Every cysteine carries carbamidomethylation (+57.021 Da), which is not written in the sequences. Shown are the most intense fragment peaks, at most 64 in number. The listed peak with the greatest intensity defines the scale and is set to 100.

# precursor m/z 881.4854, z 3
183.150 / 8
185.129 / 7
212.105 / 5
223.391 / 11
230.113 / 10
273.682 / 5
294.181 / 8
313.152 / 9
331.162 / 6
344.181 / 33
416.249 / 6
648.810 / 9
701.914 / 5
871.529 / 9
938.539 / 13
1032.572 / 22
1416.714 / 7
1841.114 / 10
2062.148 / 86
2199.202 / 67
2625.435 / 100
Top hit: QTTIHGEASTLLPFIYAALAAAARR
Reliability: tentative
Fragment assignments: 938.54 (y18^2) | 2062.15 (y20) | 2199.20 (y21) | 230.11 (b2) | 331.16 (b3) | 212.11 (b2-H2O) | 313.15 (b3-H2O) | 185.13 (int AL)

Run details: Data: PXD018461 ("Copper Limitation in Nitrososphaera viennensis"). The sample under study is from Nitrososphaera viennensis EN76. Digest: trypsin. The mass spectrometer was Q Exactive Plus. Multiply charged fragments may be listed at their singly charged m/z, since the data were charge-deconvoluted.